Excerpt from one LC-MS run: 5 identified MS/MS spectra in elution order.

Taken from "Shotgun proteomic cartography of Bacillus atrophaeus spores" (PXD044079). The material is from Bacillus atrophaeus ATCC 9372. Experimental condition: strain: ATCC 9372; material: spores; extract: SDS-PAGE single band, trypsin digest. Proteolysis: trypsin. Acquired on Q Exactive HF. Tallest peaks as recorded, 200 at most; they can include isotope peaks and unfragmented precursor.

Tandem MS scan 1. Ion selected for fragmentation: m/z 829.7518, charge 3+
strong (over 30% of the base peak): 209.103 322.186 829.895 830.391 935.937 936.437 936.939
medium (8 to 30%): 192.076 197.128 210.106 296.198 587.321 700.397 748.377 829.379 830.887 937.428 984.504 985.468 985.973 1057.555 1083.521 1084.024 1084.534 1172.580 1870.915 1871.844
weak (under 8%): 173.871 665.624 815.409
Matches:
1) AHIPVVPGVSESQSDVHSAC[+57.0215]LAAR | probable
Modified residues: carbamidomethylation on C20 | Error: -0.0 ppm | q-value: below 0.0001 | Protein's organism: Bacillus atrophaeus
Peak annotations: {"748.377": "y7+", "984.504": "y9+", "935.937": "y18++", "985.468": "y19++", "1083.521": "y21++", "209.103": "b2+", "322.186": "b3+", "587.321": "b12++", "197.128": "internal PV", "296.198": "internal PVV", "210.106": "b2+ isotope", "936.437": "y18++ isotope", "936.939": "y18++ 2nd isotope", "985.973": "y19++ isotope", "1084.024": "y21++ isotope", "1084.534": "y21++ 2nd isotope"}

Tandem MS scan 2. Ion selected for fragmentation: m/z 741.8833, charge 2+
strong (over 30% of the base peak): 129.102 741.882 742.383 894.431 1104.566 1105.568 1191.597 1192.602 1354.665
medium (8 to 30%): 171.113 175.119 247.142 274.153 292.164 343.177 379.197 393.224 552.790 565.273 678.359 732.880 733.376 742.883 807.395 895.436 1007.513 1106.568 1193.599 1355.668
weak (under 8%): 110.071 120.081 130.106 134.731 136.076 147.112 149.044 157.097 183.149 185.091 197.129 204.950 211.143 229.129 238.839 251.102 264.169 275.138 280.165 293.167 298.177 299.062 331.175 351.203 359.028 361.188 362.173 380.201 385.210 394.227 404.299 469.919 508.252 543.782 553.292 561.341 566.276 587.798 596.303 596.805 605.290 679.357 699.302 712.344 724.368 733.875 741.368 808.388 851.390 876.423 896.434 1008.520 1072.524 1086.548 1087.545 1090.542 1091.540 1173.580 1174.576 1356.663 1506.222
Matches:
1) KYSPISELGDFAR | secure
Modified residues: none | Error: +0.4 ppm | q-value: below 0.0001 | Protein's organism: Bacillus atrophaeus
Peak annotations: {"175.119": "y1+", "393.224": "y3+", "508.252": "y4+", "565.273": "y5+", "678.359": "y6+", "807.395": "y7+", "894.431": "y8+", "1007.513": "y9+", "1104.566": "y10+", "552.790": "y10++", "1191.597": "y11+", "596.303": "y11++", "1354.665": "y12+", "292.164": "b2+", "379.197": "b3+", "1090.542": "b10+", "229.129": "y2-NH3+", "876.423": "y8-H2O+", "1086.548": "y10-H2O+", "543.782": "y10-H2O++", "1173.580": "y11-H2O+", "274.153": "b2-H2O+", "275.138": "b2-NH3+", "361.188": "b3-H2O+", "362.173": "b3-NH3+", "1072.524": "b10-H2O+", "264.169": "a2+", "351.203": "a3+", "732.880": "precursor-H2O++", "733.376": "precursor-NH3++", "741.882": "precursor++", "157.097": "internal SP-CO", "171.113": "internal LG", "183.149": "internal PI-CO", "185.091": "internal SP", "211.143": "internal PI", "251.102": "internal YS", "280.165": "internal SPI-H2O", "298.177": "internal SPI", "385.210": "internal SPIS", "120.081": "F immonium", "136.076": "Y immonium", "293.167": "b2+ isotope", "380.201": "b3+ isotope", "394.227": "y3+ isotope", "553.292": "y10++ isotope", "566.276": "y5+ isotope", "596.805": "y11++ isotope", "679.357": "y6+ isotope", "733.875": "precursor-NH3++ isotope", "742.383": "precursor++ isotope", "742.883": "precursor++ 2nd isotope", "895.436": "y8+ isotope", "896.434": "y8+ 2nd isotope", "1008.520": "y9+ isotope", "1087.545": "y10-H2O+ isotope", "1091.540": "b10+ isotope", "1105.568": "y10+ isotope", "1106.568": "y10+ 2nd isotope", "1174.576": "y11-H2O+ isotope", "1192.602": "y11+ isotope", "1193.599": "y11+ 2nd isotope", "1355.668": "y12+ isotope", "1356.663": "y12+ 2nd isotope"}

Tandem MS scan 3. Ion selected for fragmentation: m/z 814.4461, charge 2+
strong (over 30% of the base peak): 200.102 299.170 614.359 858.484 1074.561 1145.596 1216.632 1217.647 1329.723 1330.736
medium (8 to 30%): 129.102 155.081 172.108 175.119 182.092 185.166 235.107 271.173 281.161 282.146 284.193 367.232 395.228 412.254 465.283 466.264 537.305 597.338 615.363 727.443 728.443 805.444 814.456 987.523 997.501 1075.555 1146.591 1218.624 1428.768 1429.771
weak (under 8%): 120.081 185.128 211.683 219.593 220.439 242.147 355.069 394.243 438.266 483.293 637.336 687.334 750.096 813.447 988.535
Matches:
1) QAVIAASEMLPTQLR | secure
Modified residues: none | Error: +0.8 ppm | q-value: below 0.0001 | Protein's organism: Bacillus atrophaeus
Peak annotations: {"175.119": "y1+", "614.359": "y5+", "727.443": "y6+", "858.484": "y7+", "987.523": "y8+", "1074.561": "y9+", "1145.596": "y10+", "1216.632": "y11+", "1329.723": "y12+", "200.102": "b2+", "299.170": "b3+", "412.254": "b4+", "483.293": "b5+", "597.338": "y5-NH3+", "182.092": "b2-H2O+", "281.161": "b3-H2O+", "282.146": "b3-NH3+", "394.243": "b4-H2O+", "395.228": "b4-NH3+", "465.283": "b5-H2O+", "466.264": "b5-NH3+", "537.305": "b6-NH3+", "997.501": "b10-NH3+", "172.108": "a2+", "271.173": "a3+", "805.444": "precursor-H2O++", "185.128": "internal IA", "242.147": "internal QL", "284.193": "internal AVI", "615.363": "y5+ isotope", "728.443": "y6+ isotope", "988.535": "y8+ isotope", "1075.555": "y9+ isotope", "1146.591": "y10+ isotope", "1330.736": "y12+ isotope"}

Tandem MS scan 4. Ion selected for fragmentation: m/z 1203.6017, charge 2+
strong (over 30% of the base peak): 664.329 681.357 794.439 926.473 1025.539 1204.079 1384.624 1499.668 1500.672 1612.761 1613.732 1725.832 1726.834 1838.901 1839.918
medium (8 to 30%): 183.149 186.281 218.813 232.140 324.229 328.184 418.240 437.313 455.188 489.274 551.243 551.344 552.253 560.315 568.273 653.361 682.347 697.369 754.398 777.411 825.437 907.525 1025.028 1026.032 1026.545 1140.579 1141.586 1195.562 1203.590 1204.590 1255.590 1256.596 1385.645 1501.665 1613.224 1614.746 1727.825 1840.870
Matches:
1) GDANPILLIDEDDVTAGHAASVGR | secure
Modified residues: none | Error: +2.7 ppm | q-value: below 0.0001 | Protein's organism: Bacillus atrophaeus
Peak annotations: {"232.140": "y2+", "418.240": "y4+", "489.274": "y5+", "560.315": "y6+", "697.369": "y7+", "754.398": "y8+", "825.437": "y9+", "926.473": "y10+", "1025.539": "y11+", "1140.579": "y12+", "1255.590": "y13+", "1384.624": "y14+", "1499.668": "y15+", "1612.761": "y16+", "1725.832": "y17+", "1838.901": "y18+", "1025.028": "y20++", "455.188": "b5+", "568.273": "b6+", "681.357": "b7+", "794.439": "b8+", "907.525": "b9+", "551.243": "b6-NH3+", "664.329": "b7-NH3+", "777.411": "b8-NH3+", "653.361": "a7+", "1203.590": "precursor++", "324.229": "internal PIL", "437.313": "internal PILL", "1026.545": "y11+ isotope", "1141.586": "y12+ isotope", "1256.596": "y13+ isotope", "1500.672": "y15+ isotope", "1501.665": "y15+ 2nd isotope", "1726.834": "y17+ isotope", "1727.825": "y17+ 2nd isotope", "1839.918": "y18+ isotope"}

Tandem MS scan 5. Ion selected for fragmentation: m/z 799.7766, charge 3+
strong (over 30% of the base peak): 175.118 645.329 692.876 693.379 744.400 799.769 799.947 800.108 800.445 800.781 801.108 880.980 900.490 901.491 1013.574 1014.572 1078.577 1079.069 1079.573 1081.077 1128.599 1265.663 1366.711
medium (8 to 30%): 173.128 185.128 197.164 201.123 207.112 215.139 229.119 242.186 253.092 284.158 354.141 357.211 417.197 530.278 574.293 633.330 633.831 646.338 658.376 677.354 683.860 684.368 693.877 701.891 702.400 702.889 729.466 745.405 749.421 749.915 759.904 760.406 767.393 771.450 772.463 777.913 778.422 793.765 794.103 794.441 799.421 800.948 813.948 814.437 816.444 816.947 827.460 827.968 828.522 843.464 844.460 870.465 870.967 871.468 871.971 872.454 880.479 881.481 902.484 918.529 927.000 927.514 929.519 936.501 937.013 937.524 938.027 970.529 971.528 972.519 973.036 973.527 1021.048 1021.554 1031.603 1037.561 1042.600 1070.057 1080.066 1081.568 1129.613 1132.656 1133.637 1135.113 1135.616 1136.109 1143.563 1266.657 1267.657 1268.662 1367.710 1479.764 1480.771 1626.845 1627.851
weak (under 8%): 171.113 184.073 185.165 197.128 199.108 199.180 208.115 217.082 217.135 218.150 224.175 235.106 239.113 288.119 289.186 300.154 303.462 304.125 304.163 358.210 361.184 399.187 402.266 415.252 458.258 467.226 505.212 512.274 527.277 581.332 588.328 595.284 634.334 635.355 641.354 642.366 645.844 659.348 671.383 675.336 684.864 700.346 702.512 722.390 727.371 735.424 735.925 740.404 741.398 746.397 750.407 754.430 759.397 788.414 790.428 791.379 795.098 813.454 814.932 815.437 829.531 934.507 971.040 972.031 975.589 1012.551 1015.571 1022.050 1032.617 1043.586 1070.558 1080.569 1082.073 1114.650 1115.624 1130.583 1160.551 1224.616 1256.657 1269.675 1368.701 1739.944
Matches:
1) KIDTSIIFITHDLGVVANVADR | secure
Modified residues: none | Error: +0.7 ppm | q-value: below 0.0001 | Protein's organism: Bacillus atrophaeus
Peak annotations: {"175.118": "y1+", "361.184": "y3+", "574.293": "y5+", "645.329": "y6+", "744.400": "y7+", "843.464": "y8+", "900.490": "y9+", "1013.574": "y10+", "1128.599": "y11+", "1265.663": "y12+", "633.330": "y12++", "1366.711": "y13+", "683.860": "y13++", "1479.764": "y14+", "740.404": "y14++", "1626.845": "y15+", "813.948": "y15++", "1739.944": "y16+", "870.465": "y16++", "927.000": "y17++", "970.529": "y18++", "1021.048": "y19++", "1078.577": "y20++", "1135.113": "y21++", "242.186": "b2+", "357.211": "b3+", "458.258": "b4+", "658.376": "b6+", "771.450": "b7+", "918.529": "b8+", "1031.603": "b9+", "1132.656": "b10+", "635.355": "b11++", "692.876": "b12++", "749.421": "b13++", "777.913": "b14++", "827.460": "b15++", "727.371": "y7-NH3+", "675.336": "y13-NH3++", "1012.551": "y19-NH3++", "1070.057": "y20-NH3++", "224.175": "b2-H2O+", "527.277": "b5-H2O+", "641.354": "b6-NH3+", "754.430": "b7-NH3+", "1114.650": "b10-H2O+", "1115.624": "b10-NH3+", "684.368": "b12-NH3++", "793.765": "precursor-H2O+++", "799.769": "precursor+++", "171.113": "internal LG", "173.128": "internal SI-CO", "197.128": "internal IT-H2O", "201.123": "internal SI", "215.139": "internal IT", "217.082": "internal DT", "229.119": "internal ID", "239.113": "internal TH", "253.092": "internal HD", "354.141": "internal THD", "415.252": "internal TSII", "417.197": "internal IDTS", "467.226": "internal ITHD", "633.831": "y12++ isotope", "634.334": "y12++ 2nd isotope", "646.338": "y6+ isotope", "684.864": "b12-NH3++ isotope", "693.379": "b12++ isotope", "693.877": "b12++ 2nd isotope", "745.405": "y7+ isotope", "794.103": "precursor-H2O+++ isotope", "794.441": "precursor-H2O+++ 2nd isotope", "800.108": "precursor+++ isotope", "800.445": "precursor+++ 2nd isotope", "800.781": "precursor+++ 3rd isotope", "827.968": "b15++ isotope", "844.460": "y8+ isotope", "870.967": "y16++ isotope", "871.468": "y16++ 2nd isotope", "871.971": "y16++ 3rd isotope", "901.491": "y9+ isotope", "1014.572": "y10+ isotope", "1015.571": "y10+ 2nd isotope", "1021.554": "y19++ isotope", "1022.050": "y19++ 2nd isotope", "1070.558": "y20-NH3++ isotope", "1079.069": "y20++ isotope", "1079.573": "y20++ 2nd isotope", "1080.066": "y20++ 3rd isotope", "1135.616": "y21++ isotope", "1136.109": "y21++ 2nd isotope", "1266.657": "y12+ isotope", "1267.657": "y12+ 2nd isotope", "1268.662": "y12+ 3rd isotope", "1367.710": "y13+ isotope", "1480.771": "y14+ isotope", "1627.851": "y15+ isotope"}